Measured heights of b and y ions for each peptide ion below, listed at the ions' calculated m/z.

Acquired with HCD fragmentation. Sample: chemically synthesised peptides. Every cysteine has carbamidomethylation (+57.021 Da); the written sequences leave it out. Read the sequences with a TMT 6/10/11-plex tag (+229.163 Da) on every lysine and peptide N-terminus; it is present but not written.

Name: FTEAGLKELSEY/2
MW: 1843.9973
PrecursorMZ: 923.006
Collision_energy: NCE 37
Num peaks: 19
182.081 2 y1
377.239 65 b1
478.286 33 b2
603.368 45 b7++
607.329 76 b3
667.890 100 b8++
678.366 36 b4
724.432 49 b9++
735.387 57 b5
767.948 38 b10++
832.469 40 b11++
848.472 46 b6
997.540 28 y6
1110.624 10 y7
1167.646 27 y8
1238.683 22 y9
1334.772 3 b8
1367.726 12 y10
1468.773 21 y11

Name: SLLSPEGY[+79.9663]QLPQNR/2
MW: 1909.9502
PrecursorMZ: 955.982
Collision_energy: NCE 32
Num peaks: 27
175.119 28 y1
289.162 14 y2
317.202 50 b1
417.220 3 y3
430.286 73 b2
514.273 82 y4
543.370 100 b3
627.357 12 y5
630.402 94 b4
641.285 6 y10++
684.801 2 y11++
727.455 2 b5
755.416 6 y6
856.498 18 b6
913.519 5 b7
998.445 2 y7
1055.467 19 y8
1156.549 4 b8
1184.510 4 y9
1281.562 40 y10
1284.607 10 b9
1368.594 27 y11
1397.692 20 b10
1481.678 12 y12
1594.762 5 y13
1622.803 1 b12
1736.846 3 b13

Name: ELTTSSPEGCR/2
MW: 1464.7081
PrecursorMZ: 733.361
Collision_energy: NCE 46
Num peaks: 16
175.119 51 y1
335.150 7 y2
359.213 100 b1
392.171 57 y3
472.297 39 b2
521.214 3 y4
573.345 30 b3
618.266 21 y5
674.392 18 b4
705.298 8 y6
761.424 16 b5
792.331 8 y7
848.456 8 b6
893.378 6 y8
994.426 6 y9
1107.510 7 y10

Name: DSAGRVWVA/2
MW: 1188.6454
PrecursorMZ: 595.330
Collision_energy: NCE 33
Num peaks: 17
189.123 25 y2
344.200 3 y6++
345.197 64 b1
358.698 100 b5++
375.203 5 y3
408.232 24 b6++
432.229 13 b2
501.272 80 b7++
503.266 21 b3
550.806 71 b8++
630.372 3 y5
687.394 6 y6
716.389 4 b5
758.431 7 y7
815.457 2 b6
845.463 54 y8
1001.537 3 b7

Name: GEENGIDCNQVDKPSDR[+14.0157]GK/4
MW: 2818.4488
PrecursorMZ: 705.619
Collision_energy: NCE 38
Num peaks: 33
287.192 3 b1
302.211 32 y3++
359.724 2 y4++
376.276 3 y1
416.234 7 b2
420.599 100 y7+++
433.297 9 y2
451.766 15 y6++
458.942 4 y8+++
491.965 1 y9+++
534.651 5 y10+++
545.277 11 b3
572.665 5 y11+++
603.414 5 y3
626.009 29 y12+++
630.395 28 y7++
659.320 12 b4
664.351 14 y13+++
687.909 20 y8++
716.341 34 b5
721.053 3 y15+++
737.443 17 y9++
759.067 3 y16+++
829.425 14 b6
858.494 9 y11++
902.526 3 y6
938.509 4 y12++
944.452 29 b7
959.472 3 b13++
996.023 10 y13++
1109.028 4 b16++
1218.526 3 b9
1560.680 9 b12

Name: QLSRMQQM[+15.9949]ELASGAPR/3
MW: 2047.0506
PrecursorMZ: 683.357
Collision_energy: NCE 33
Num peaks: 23
175.119 51 y1
272.172 47 y2
343.209 7 y3
357.727 45 b4++
358.229 69 b1
400.230 27 y4
471.313 33 b2
487.262 76 y5
551.305 25 b7++
558.299 100 y6
624.823 15 b8++
671.383 96 y7
689.344 75 b9++
745.886 44 b10++
781.405 35 b11++
789.380 9 y14++
800.426 62 y8
824.921 18 b12++
845.922 20 y15++
853.432 53 b13++
888.950 60 b14++
937.477 9 b15++
947.461 47 y9

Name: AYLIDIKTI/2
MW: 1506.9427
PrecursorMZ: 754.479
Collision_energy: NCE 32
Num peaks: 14
301.207 66 b1
464.271 52 b2
577.355 55 b3
590.407 32 y3
638.407 77 b7++
688.931 46 b8++
690.439 38 b4
703.492 98 y4
805.466 100 b5
818.518 42 y5
918.550 16 b6
931.603 29 y6
1044.687 19 y7
1207.750 27 y8

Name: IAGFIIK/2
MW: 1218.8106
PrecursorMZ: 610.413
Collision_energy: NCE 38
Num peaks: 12
343.254 100 b1
376.276 91 y1
414.291 46 b2
471.313 29 b3
489.360 65 y2
602.444 41 y3
618.381 64 b4
731.465 59 b5
749.512 17 y4
806.534 45 y5
844.549 30 b6
877.571 77 y6

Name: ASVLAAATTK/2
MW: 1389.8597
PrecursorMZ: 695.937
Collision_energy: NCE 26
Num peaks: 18
301.207 71 b1
376.276 62 y1
388.239 40 b2
477.323 47 y2
487.308 95 b3
578.371 66 y3
600.392 100 b4
649.408 68 y4
671.429 79 b5
720.445 83 y5
742.466 57 b6
791.482 65 y6
813.503 36 b7
904.567 39 y7
914.551 13 b8
1003.635 10 y8
1015.599 7 b9
1090.667 22 y9

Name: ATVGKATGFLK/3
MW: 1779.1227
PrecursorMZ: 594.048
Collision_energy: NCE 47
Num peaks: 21
301.207 99 b1
376.276 100 y1
402.255 95 b2
458.305 17 b5++
489.360 38 y2
493.824 10 b6++
501.323 32 b3
544.347 7 b7++
558.345 21 b4
572.858 14 b8++
611.900 2 y7++
636.428 10 y3
640.411 6 y8++
646.392 9 b9++
689.945 5 y9++
693.450 24 y4
702.934 2 b10++
740.469 4 y10++
794.497 21 y5
865.534 18 y6
1279.814 2 y8

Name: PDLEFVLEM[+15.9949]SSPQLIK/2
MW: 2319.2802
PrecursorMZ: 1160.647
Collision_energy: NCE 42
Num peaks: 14
376.276 60 y1
442.250 100 b2
489.360 26 y2
555.334 23 b3
602.444 15 y3
684.377 64 b4
730.502 2 y4
827.555 26 y5
831.445 54 b5
914.587 7 y6
930.513 38 b6
1001.619 5 y7
1043.597 17 b7
1172.640 9 b8

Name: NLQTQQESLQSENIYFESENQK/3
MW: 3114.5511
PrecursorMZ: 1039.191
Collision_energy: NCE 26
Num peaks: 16
376.276 75 y1
504.334 25 y2
585.356 38 b3
618.377 50 y3
686.403 25 b4
747.420 25 y4
814.462 38 b5
834.452 75 y5
942.521 25 b6
963.494 50 y6
1071.563 38 b7
1110.563 75 y7
1158.595 25 b8
1271.679 38 b9
1273.626 100 y8
1399.738 25 b10

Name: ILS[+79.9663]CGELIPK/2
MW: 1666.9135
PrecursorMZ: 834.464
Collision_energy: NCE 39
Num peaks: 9
343.254 26 b1
376.276 15 y1
456.338 11 b2
473.328 100 y2
586.413 7 y3
699.497 2 y4
885.561 1 y6
969.431 1 b6
1045.591 1 y7

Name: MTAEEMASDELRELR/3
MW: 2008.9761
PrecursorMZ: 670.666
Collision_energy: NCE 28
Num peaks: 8
175.119 20 y1
288.203 100 y2
343.719 20 y5++
408.240 60 y6++
610.309 20 y10++
791.381 40 b5
861.897 100 b13++
918.439 20 b14++